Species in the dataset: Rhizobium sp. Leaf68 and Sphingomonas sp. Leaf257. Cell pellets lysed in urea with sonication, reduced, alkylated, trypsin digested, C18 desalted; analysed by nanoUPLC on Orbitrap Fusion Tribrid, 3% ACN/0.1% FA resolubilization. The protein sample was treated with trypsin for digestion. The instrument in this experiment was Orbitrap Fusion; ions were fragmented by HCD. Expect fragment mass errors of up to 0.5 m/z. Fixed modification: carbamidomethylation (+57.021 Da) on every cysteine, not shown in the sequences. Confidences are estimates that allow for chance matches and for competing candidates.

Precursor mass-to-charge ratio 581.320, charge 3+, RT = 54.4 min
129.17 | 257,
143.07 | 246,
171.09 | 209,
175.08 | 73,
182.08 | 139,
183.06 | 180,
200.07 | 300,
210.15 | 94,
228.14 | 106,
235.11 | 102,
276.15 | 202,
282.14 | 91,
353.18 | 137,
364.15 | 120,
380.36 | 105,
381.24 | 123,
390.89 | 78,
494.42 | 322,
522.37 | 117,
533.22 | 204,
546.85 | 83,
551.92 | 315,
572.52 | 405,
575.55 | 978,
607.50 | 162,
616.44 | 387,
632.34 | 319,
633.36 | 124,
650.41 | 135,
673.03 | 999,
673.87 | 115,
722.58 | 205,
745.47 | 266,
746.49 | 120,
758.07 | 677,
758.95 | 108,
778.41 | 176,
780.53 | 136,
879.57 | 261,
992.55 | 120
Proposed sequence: QVAVLEDGGKIVQETR
Probability: 99%
Calculated mass: 1740.9370 Da; Backbone bonds with an ion: 11 of 15; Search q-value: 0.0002; Observed mass: 1740.938 Da
Ions assigned: 175.08 -> y1+; 200.07 -> a2+; 210.15 -> b2-H2O+; 228.14 -> b2+; 276.15 -> y2+; 282.14 -> b3-NH3+; 380.36 -> b4-H2O+; 381.24 -> b4-NH3+; 494.42 -> y9++; 533.22 -> y4+; 546.85 -> b11-H2O++; 551.92 -> y10++; 575.55 -> parent-H2O+++; 607.50 -> y11-H2O++; 616.44 -> y11++; 632.34 -> y5+; 633.36 -> y5+ isotope; 673.03 -> y12++; 722.58 -> y13++; 745.47 -> y6+; 746.49 -> y6+ isotope; 758.07 -> y14++